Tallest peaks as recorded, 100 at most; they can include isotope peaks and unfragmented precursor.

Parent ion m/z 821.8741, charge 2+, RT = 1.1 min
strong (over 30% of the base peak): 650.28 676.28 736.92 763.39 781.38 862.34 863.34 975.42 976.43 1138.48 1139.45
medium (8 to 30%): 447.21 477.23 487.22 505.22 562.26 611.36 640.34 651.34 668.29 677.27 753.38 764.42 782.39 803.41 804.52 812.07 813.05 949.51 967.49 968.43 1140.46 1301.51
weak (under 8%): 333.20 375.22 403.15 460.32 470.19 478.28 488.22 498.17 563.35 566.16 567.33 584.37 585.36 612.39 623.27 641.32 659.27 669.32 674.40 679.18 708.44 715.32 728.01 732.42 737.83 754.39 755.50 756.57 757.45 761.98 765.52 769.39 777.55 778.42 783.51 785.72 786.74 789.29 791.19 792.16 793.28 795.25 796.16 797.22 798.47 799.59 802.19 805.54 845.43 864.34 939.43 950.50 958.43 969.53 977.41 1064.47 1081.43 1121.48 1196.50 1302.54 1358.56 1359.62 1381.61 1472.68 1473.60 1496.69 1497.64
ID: GLGGGYYLWNDNADK [99%]
Chemical formula: C74H103N19O24
Error: -5.3 ppm
Bonds covered: 12 of 14
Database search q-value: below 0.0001
Precursor neutral mass: 1641.734 Da
Order not shown by the fragments: G1-L2
Annotated peaks: 333.20 y3 | 447.21 y4 | 477.23 a6 | 487.22 b6-H2O | 505.22 b6 | 562.26 y5 | 563.35 y5 isotope | 640.34 a7 | 650.28 b7-H2O | 651.34 b7-H2O isotope | 659.27 y6-NH3 | 668.29 b7 | 669.32 b7 isotope | 676.28 y6 | 677.27 y6 isotope | 736.92 y13^2+ | 753.38 a8 | 763.39 b8-H2O | 764.42 b8-H2O isotope | 781.38 b8 | 782.39 b8 isotope | 862.34 y7 | 863.34 y7 isotope | 939.43 a9 | 949.51 b9-H2O | 950.50 b9-H2O isotope | 958.43 y8-NH3 | 967.49 b9 | 968.43 b9 isotope | 975.42 y8 | 976.43 y8 isotope | 1064.47 b10-NH3 | 1081.43 b10 | 1121.48 y9-NH3 | 1138.48 y9 | 1139.45 y9 isotope | 1196.50 b11 | 1301.51 y10 | 1302.54 y10 isotope | 1358.56 y11 | 1359.62 y11 isotope | 1381.61 b13 | 1472.68 y13 | 1473.60 y13 isotope | 1496.69 b14 | 1497.64 b14 isotope

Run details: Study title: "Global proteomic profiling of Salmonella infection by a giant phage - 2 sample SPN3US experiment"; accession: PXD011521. The study profiles the proteome of Salmonella enterica serovar Typhimurium cells infected with the giant phage SPN3US. It compares them with an uninfected culture at 20 minutes post infection. Each sample's gel lane was cut into six slices that were analysed separately. Protease used: trypsin. Measured on LTQ Orbitrap Velos. Expect fragment mass errors of up to 0.5 m/z.